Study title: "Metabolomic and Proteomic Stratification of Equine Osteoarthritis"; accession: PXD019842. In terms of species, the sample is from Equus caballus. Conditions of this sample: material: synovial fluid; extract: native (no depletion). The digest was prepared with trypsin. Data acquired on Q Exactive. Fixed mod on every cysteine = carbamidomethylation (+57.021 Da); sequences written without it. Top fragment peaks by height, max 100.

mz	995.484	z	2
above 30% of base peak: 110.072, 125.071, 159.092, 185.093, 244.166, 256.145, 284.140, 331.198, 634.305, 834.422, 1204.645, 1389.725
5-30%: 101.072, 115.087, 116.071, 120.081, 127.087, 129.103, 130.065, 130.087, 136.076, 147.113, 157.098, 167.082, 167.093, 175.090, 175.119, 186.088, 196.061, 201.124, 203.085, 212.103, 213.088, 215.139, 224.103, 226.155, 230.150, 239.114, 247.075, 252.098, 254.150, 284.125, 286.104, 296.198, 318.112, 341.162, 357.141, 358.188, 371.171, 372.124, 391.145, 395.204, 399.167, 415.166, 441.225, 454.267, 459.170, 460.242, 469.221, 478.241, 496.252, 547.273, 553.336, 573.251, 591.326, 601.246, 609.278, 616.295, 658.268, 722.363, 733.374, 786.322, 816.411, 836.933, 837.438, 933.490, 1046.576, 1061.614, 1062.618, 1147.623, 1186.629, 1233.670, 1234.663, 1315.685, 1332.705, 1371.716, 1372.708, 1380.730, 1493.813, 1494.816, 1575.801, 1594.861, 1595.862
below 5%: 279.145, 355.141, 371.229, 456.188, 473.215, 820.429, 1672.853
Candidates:
1) HNYWGQGTLVTVSSESPK [0.90]
Mods: none
Share of listed intensity explained: 49%
Cleavages seen: 15 of 17
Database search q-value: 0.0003
Source protein: Immunoglobulin heavy constant mu (IGHM, H9GZQ9)
Residues: 117-134
Protein's organism: Equus caballus
Order not fixed by the main ion series: H1-Y3
Matched peaks: 101.072 = imm(Q), 110.072 = imm(H), 129.103 = y(1)-H2O, 130.087 = y(1)-NH3, 136.076 = imm(Y), 147.113 = y(1), 157.098 = int. SP-CO, 159.092 = imm(W), 167.082 = int. SP-H2O, 185.093 = int. SP, 186.088 = int. GQ, 201.124 = int. VT, 215.139 = int. TL, 226.155 = y(2)-H2O, 244.166 = y(2), 331.198 = y(3), 371.229 = int. GTLV, 391.145 = int. SSES, 460.242 = y(4), 547.273 = y(5), 616.295 = y(6)-H2O, 634.305 = y(6), 658.268 = b(5), 733.374 = y(7), 816.411 = y(8)-H2O, 834.422 = y(8), 933.490 = y(9), 1046.576 = y(10), 1147.623 = y(11), 1186.629 = y(12)-H2O, 1204.645 = y(12), 1315.685 = y(13)-NH3, 1332.705 = y(13), 1371.716 = y(14)-H2O, 1372.708 = y(14)-NH3, 1389.725 = y(14), 1575.801 = y(15)